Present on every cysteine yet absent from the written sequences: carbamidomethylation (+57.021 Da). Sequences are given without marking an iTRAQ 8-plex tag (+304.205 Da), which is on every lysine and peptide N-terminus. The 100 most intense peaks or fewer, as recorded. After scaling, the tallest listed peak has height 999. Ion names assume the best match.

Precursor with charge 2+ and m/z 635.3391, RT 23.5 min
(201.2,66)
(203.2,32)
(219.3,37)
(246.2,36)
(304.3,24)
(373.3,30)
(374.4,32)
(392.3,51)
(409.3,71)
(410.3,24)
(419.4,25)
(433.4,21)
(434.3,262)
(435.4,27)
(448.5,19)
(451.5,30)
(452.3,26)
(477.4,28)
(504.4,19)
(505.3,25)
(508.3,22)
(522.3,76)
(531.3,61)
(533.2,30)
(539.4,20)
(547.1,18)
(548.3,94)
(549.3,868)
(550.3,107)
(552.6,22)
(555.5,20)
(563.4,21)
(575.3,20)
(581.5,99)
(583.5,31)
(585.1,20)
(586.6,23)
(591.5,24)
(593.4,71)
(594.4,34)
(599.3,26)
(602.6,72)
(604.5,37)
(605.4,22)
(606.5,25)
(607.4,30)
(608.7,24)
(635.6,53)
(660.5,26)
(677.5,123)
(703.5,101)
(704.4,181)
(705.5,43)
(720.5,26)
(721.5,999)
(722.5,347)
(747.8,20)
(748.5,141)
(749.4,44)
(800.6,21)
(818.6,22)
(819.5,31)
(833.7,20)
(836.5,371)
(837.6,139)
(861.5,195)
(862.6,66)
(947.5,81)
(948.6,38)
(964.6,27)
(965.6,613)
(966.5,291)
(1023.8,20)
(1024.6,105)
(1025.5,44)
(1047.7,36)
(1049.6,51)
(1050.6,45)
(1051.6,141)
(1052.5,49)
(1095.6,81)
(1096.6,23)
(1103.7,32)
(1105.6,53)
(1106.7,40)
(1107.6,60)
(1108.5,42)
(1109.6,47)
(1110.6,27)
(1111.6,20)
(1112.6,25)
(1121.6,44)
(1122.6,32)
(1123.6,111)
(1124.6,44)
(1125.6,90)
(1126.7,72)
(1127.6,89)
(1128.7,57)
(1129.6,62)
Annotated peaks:
ion	m/z
y6	721.5
b2	549.3
y7	836.5
y6 M+1	722.5
b1	434.3
b5	861.5
y6-NH3	704.4
b4	748.5
y7 M+1	837.6
b3	677.5
b2 M+1	550.3
b6	1024.6
y6-H2O	703.5
b7	1095.6
y4	522.3
y5	593.4
y3	409.3
b5 M+1	862.6
b2-H2O	531.3
y3-NH3	392.3
b6 M+1	1025.5
b4 M+1	749.4
y6-NH3 M+1	705.5
y2	246.2
y5 M+1	594.4
b1 M+1	435.4
y4-NH3	505.3
y3 M+1	410.3
b7 M+1	1096.6
y4-H2O	504.4
Putative peptide: EDQALYAR
How sure: 0.99
Other candidates: none
Elemental formula: C48[13C]7H88N15[15N]O18 | Mass error: -2.5 ppm | Intensity explained: 57% | Source protein: 5-hydroxymethyl-dUMP N-hydrolase (Dnph1, O35820) | Protein positions: 23-30 | Residues whose order the peaks leave open: none

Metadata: This sample is of Rattus rattus origin. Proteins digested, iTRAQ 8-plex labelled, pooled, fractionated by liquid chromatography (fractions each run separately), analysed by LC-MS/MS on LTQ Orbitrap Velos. Sample details: material: INS-1E insulinoma cells; strain: INS-1E. Cleavage enzyme: trypsin. The instrument was LTQ Orbitrap Velos, and the fragmentation method was CID. Low-resolution MS/MS; allow 0.5 m/z on fragment masses.